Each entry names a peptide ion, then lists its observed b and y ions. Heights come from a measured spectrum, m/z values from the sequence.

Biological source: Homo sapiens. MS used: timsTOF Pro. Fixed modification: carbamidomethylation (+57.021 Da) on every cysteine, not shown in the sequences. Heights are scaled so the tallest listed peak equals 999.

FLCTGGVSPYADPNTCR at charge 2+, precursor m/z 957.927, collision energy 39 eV
261.160 842 b2
421.190 870 b3
579.260 999 b5
636.281 870 b6
735.349 666 b7
1393.616 92 y13

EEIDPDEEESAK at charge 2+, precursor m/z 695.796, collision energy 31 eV
259.092 512 b2
305.182 935 y3
372.177 567 b3
434.225 599 y4
487.203 471 b4
563.267 527 y5
692.310 216 y6
699.283 607 b6
807.337 448 y7
904.389 416 y8
957.368 999 b8
1019.416 503 y9
1132.500 775 y10

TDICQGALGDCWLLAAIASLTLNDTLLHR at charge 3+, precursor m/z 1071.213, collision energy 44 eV
217.082 263 b2
312.178 315 y2
330.166 154 b3
425.262 285 y3
434.735 247 y7++
490.197 668 b4
491.277 165 y8++
538.346 380 y4
541.801 587 y9++
598.343 136 y10++
618.255 999 b5
639.394 369 y5
641.859 360 y11++
675.277 562 b6
677.378 351 y12++
733.920 193 y13++
746.314 838 b7
754.421 184 y6
769.438 179 y14++
804.957 186 y15++
859.398 831 b8
861.499 281 y16++
868.464 170 y7
916.419 177 b9
918.041 145 y17++
981.548 197 y8
1011.081 150 y18++
1031.446 245 b10
1082.595 485 y9
1091.096 245 y19++
1148.609 263 y20++
1177.120 471 y21++
1191.477 48 b11
1195.679 109 y10
1233.662 113 y22++
1269.181 519 y23++
1282.711 86 y11
1297.692 320 y24++
1353.749 138 y12
1361.721 179 y25++
1377.556 57 b12
1441.736 122 y26++
1466.833 106 y13
1490.640 163 b13
1608.907 120 y15

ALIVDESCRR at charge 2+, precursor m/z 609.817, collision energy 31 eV
512.308 784 b5
578.283 544 y4
707.325 316 y5
822.352 999 y6
1044.514 708 b9

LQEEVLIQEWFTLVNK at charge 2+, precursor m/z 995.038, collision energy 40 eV
360.224 736 y3
371.193 756 b3
473.308 375 y4
574.356 326 y5
599.304 888 b5
712.388 409 b6
721.424 721 y6
825.472 409 b7
907.504 562 y7
1082.573 389 b9
1164.605 999 y9
1277.689 389 y10

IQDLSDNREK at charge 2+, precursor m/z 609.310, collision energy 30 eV
242.150 979 b2
357.177 919 b3
546.299 670 y4
748.358 999 y6
976.469 375 y8

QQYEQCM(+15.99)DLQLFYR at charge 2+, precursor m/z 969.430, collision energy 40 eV
338.182 981 y2
420.188 918 b3
485.251 999 y3
549.230 162 b4
598.335 747 y4
677.289 333 b5
726.393 432 y5
837.320 927 b6
839.477 837 y6
1212.466 801 b9
1261.570 297 y9

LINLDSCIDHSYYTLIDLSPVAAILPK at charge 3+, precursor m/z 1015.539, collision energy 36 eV
357.250 999 y3
562.340 531 y11++
612.408 181 y6
656.361 430 b6
716.332 324 b12++
808.529 452 y8
848.388 287 b14++
895.561 250 y9
904.930 563 b15++
929.476 234 b8
961.472 345 b16++
1008.645 197 y10
1018.985 600 b17++
1075.527 308 b18++
1119.043 271 b19++
1123.672 117 y11
1236.756 218 y12
1288.141 505 b23++

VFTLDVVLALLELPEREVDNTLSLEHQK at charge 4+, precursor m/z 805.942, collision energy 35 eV
247.144 229 b2
348.192 999 b3
412.230 507 y3
541.273 527 y4
576.303 646 b5
654.357 477 y5
675.371 348 b6
741.389 348 y6
774.440 313 b7
854.473 333 y7
887.524 60 b8
897.953 572 y15++
954.495 711 y16++
955.521 378 y8
958.561 239 b9
1019.016 422 y17++
1069.564 263 y9
1071.645 164 b10
1075.558 278 y18++
1132.100 418 y19++
1167.619 432 y20++
1184.591 353 y10
1224.161 229 y21++